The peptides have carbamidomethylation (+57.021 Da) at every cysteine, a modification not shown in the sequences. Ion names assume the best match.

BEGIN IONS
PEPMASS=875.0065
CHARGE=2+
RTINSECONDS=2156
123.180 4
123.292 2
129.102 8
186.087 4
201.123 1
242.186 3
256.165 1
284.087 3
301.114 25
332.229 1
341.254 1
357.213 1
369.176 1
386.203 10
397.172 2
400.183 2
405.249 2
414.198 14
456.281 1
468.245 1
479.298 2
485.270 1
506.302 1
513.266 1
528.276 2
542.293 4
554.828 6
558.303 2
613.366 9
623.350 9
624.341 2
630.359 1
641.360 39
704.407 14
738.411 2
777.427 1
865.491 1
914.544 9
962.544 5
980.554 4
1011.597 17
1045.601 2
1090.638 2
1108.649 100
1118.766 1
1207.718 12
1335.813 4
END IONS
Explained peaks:
1108.649  y10
641.360  b6
301.114  b3
1011.597  y9
414.198  b4
704.407  y6
1207.718  y11
386.203  a4
613.366  a6
914.544  y8
623.350  b6-H2O
129.102  y1-H2O
554.828  y10++
186.087  b2
1335.813  y12
542.293  b5
242.186  int(IK)
284.087  b3-NH3
558.303  int(PQFGK)
1045.601  b10
479.298  y4
405.249  int(PPPL)
738.411  b7
397.172  b4-NH3
485.270  int(QDIK)
456.281  int(DIKV)
357.213  int(DIK)
506.302  y9++
332.229  y3
341.254  int(IKV)
630.359  int(PPPLPQ)
Shortlist:
- GQDIKVPPPLPQFGKK (near certain, 99%)
Modifications: none | Elemental formula: C82H133N21O21 | Precursor mass error: -0.0 ppm | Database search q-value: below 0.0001 | Protein: Creatine kinase S-type, mitochondrial (CKMT2, P17540) | Position in protein: 404-419 | Neutral mass: 1747.998 Da | Order taken from the database: G1-Q2, P9-L10, P11-Q12, G14-K16

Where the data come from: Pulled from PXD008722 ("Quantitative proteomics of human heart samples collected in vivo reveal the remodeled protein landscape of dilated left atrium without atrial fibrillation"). Species of origin: Homo sapiens. Recorded for this sample: material: right atrium biopsy; clinical group: mitral valve regurgitation; fraction: 5. Proteins were proteolysed with trypsin. Measured on Q Exactive (HCD).